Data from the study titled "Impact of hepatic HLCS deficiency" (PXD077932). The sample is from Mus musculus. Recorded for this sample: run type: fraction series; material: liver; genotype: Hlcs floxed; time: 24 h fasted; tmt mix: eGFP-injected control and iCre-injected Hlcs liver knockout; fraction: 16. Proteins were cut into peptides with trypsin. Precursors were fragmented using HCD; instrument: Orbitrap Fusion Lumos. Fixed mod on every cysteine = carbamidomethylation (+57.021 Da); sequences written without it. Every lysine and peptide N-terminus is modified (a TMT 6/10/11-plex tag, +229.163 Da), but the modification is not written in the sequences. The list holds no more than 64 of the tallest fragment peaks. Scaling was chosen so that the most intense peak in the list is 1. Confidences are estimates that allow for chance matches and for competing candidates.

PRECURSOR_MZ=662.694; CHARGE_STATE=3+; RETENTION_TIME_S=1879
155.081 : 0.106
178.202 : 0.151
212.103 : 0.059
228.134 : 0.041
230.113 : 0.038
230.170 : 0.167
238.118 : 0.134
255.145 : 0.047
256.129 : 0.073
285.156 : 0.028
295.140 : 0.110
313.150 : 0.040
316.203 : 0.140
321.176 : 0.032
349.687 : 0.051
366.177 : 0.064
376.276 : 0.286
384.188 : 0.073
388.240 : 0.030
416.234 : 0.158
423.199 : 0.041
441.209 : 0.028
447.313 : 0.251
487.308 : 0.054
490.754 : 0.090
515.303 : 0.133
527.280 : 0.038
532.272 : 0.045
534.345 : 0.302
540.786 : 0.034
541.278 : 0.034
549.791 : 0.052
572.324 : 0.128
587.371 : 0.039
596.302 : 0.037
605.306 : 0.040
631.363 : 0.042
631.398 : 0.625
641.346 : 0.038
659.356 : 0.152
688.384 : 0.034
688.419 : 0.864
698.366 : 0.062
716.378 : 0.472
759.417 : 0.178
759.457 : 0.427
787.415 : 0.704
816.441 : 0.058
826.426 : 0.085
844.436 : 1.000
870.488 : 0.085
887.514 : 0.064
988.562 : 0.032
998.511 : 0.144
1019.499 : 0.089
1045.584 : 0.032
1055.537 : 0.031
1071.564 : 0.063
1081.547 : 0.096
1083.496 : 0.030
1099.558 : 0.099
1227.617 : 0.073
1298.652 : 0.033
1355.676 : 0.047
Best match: GEVGSGAGPGTQAGPSAK (99%)
PTMs: only the fixed ones | Chemical formula: C78[13C]8H142N22[15N]2O29 | Calculated monoisotopic mass: 1985.0584 Da | Measured neutral mass: 1985.060 Da | Stretches of unproven order: G1-E2
Peak identities: 155.081 internal-GP; 212.103 internal-GPG; 230.113 internal-TQ; 230.170 tag ion; 238.118 internal-PGT-H2O; 256.129 internal-PGT; 313.150 internal-GPGT; 316.203 y4++; 376.276 y1; 384.188 internal-PGTQ; 388.240 a2; 416.234 b2; 447.313 y2; 487.308 a3; 515.303 b3; 534.345 y3; 572.324 b4; 631.363 a5; 631.398 y4; 641.346 b5-H2O; 659.356 b5; 688.384 a6; 688.419 y5; 698.366 b6-H2O; 716.378 b6; 759.417 a7; 759.457 y6; 787.415 b7; 816.441 a8; 826.426 b8-H2O; 844.436 b8; 870.488 y7-NH3; 887.514 y7; 988.562 y8; 998.511 b10; 1045.584 y9; 1071.564 a11; 1081.547 b11-H2O; 1099.558 b11; 1227.617 b12; 1298.652 b13; 1355.676 b14